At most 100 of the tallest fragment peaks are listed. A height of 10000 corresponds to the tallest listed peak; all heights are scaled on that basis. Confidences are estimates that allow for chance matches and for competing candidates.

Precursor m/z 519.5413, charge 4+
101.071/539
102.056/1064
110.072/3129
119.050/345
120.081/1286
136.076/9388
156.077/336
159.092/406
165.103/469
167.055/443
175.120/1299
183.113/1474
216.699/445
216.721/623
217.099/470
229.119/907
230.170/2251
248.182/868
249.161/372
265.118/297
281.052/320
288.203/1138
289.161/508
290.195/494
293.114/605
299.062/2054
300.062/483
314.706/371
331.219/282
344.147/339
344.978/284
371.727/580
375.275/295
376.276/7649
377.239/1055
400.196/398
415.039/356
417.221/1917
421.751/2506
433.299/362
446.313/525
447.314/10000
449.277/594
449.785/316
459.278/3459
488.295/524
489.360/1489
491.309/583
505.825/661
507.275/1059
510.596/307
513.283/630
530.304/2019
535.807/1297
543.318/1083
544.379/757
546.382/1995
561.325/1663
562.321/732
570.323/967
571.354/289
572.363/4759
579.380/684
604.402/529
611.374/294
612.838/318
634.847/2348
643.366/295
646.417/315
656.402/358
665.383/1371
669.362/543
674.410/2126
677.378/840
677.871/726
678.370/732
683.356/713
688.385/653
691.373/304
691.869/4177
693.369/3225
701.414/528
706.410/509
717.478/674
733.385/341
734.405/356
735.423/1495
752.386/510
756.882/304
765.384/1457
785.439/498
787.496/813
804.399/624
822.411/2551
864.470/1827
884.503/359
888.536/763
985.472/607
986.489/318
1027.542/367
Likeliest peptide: [TMT6plex]-FPSLLTHNENM[Oxidation]VAK[TMT6plex] (0.99)
Modifications: a TMT 6/10/11-plex tag on the N-terminus, oxidation on M11 and a TMT 6/10/11-plex tag on K14
Mass error: +3.6 ppm
Explained intensity: 38%
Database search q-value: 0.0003
Source protein: Large ribosomal subunit protein uL1 (Rpl10a, P62907)
Location: 134-147
Protein's organism: Rattus norvegicus
Order not fixed by the main ion series: P2-S3, H7-N8
Assignments:
102.06 Imm-E
110.07 Imm-H
120.08 Imm-F
230.17 tag ion
376.28 y1+
377.24 b1+
447.31 y2+
543.32 b3-H2O+
546.38 y3+
561.33 b3+
570.32 b8++
634.85 b9++
646.42 a4+
656.40 b4-H2O+
674.41 b4+
683.36 b10-NH3++
691.87 b10++
765.38 b11++
787.50 b5+
888.54 b6+

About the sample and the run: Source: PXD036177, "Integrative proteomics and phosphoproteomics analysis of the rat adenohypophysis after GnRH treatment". Organism(s): Rattus norvegicus. Recorded for this sample: material: adenohypophysis; multiplexed conditions: negative control and GnRH (gonadorelin) treated. Digestion enzyme: trypsin. Precursors were fragmented using HCD; instrument: Q Exactive HF.